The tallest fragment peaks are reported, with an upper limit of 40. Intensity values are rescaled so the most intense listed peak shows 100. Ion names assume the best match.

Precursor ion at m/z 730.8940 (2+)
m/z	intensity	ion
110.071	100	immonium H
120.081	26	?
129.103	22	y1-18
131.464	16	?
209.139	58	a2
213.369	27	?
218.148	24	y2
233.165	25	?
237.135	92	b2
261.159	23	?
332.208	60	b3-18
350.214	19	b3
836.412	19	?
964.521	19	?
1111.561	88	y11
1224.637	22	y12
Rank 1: HVIPPGESLPDTAK (60%)

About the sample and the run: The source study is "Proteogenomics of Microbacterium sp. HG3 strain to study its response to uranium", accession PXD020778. Material from Microbacterium sp. was analysed. Sample conditions: strain: HG3. Proteins were proteolysed with trypsin. Spectra from Q Exactive HF.